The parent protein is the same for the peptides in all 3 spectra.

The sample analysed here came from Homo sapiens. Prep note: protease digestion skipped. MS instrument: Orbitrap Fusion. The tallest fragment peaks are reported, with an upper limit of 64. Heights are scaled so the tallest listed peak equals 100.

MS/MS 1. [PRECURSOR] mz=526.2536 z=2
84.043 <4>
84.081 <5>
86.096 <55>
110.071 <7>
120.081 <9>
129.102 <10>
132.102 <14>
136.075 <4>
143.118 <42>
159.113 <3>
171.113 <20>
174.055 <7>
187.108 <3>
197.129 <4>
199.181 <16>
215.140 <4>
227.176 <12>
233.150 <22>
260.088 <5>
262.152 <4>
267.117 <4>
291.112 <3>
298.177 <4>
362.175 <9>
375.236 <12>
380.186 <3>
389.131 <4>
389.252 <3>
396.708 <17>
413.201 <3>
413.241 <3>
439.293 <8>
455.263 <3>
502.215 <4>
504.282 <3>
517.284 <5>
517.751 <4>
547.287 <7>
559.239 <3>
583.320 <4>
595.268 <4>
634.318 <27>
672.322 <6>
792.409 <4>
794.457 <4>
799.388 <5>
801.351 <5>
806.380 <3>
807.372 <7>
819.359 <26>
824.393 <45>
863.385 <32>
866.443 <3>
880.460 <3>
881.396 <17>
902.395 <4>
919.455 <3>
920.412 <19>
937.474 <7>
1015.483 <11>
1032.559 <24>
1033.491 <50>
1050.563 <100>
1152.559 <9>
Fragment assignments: 86.096 (imm(L/I)), 132.102 (y1), 143.118 (a2), 171.113 (b2), 215.140 (y2-H2O), 233.150 (y2), 260.088 (internal SGD), 362.175 (y3-H2O), 380.186 (y3), 389.131 (internal SGDE), 559.239 (b6), 672.322 (b7), 801.351 (b8-H2O), 819.359 (b8), 863.385 (y8-H2O), 881.396 (y8), 902.395 (b9-H2O), 920.412 (b9)
Top candidate: AVSGDELM(+15.99)TL
Estimated confidence: 99%
Lower-ranked matches: none

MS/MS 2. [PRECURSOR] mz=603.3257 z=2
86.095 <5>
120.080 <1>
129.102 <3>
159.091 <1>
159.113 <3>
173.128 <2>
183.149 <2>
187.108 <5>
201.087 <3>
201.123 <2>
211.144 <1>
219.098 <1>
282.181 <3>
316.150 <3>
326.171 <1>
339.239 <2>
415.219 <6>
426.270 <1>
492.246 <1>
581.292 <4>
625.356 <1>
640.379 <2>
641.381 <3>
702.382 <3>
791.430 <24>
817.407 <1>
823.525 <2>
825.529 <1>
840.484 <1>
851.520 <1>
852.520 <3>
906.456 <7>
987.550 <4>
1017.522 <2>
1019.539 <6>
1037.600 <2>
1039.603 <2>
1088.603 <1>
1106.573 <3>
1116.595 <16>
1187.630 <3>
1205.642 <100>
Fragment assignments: 86.095 (imm(L/I)), 120.080 (imm(F)), 159.113 (a2), 187.108 (b2), 201.087 (y2-H2O), 219.098 (y2), 282.181 (b3-H2O), 316.150 (internal SLD), 326.171 (internal LDP), 339.239 (internal PIK), 415.219 (b4), 426.270 (internal PIKS), 492.246 (internal KSFE), 581.292 (y5), 625.356 (b6), 702.382 (internal PIKSFE), 791.430 (y7), 840.484 (b8), 906.456 (y8), 987.550 (b9), 1019.539 (y9), 1088.603 (a10), 1106.573 (y10), 1116.595 (b10), 1205.642 (p)
Top candidate: VSLDPIKSFEA
Estimated confidence: 99%
Lower-ranked matches: none

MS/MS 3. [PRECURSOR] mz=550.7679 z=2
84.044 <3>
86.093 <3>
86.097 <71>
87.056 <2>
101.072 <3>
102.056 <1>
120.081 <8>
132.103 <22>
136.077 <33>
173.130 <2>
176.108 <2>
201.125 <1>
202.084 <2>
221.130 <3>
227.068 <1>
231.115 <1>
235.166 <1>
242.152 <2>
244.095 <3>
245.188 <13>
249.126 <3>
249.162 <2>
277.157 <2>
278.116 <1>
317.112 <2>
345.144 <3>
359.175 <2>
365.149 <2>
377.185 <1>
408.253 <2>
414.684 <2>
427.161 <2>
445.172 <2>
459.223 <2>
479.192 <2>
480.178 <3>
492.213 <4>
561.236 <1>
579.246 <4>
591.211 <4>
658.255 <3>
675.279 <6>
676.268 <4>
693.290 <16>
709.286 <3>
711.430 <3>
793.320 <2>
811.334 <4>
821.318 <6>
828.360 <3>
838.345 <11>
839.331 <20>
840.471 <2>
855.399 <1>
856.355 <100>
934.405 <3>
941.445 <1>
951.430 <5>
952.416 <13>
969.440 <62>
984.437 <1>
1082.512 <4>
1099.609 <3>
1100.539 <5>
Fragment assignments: 84.044 (imm(Q-NH3)), 86.097 (imm(L/I)), 87.056 (imm(N)), 101.072 (imm(Q)), 120.081 (imm(F)), 132.103 (y1), 136.077 (imm(Y)), 202.084 (internal SN), 221.130 (a2), 231.115 (b2-H2O), 244.095 (internal QD), 245.188 (y2), 249.126 (b2), 249.162 (internal YL-CO), 277.157 (internal YL), 278.116 (internal NY), 317.112 (internal DSN), 345.144 (internal TQD), 359.175 (b3-H2O), 365.149 (internal SNY), 377.185 (b3), 408.253 (y3), 445.172 (internal QDSN), 480.178 (internal DSNY), 492.213 (b4), 561.236 (b5-H2O), 579.246 (b5), 675.279 (b6-H2O), 676.268 (b6-NH3), 693.290 (b6), 828.360 (a7), 838.345 (b7-H2O), 839.331 (b7-NH3), 856.355 (b7), 941.445 (a8), 951.430 (b8-H2O), 952.416 (b8-NH3), 969.440 (b8), 1100.539 (p)
Top candidate: FTQDSNYLL
Estimated confidence: 99%
Lower-ranked matches: none

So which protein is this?
Serine-threonine kinase receptor-associated protein (STRAP, Q9Y3F4).

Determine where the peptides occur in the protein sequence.
AVSGDELMTL (88-97), FTQDSNYLL (108-116), VSLDPIKSFEA (212-222).

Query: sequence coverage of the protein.
The peptides cover 30 of the 350 residues, i.e. 9%.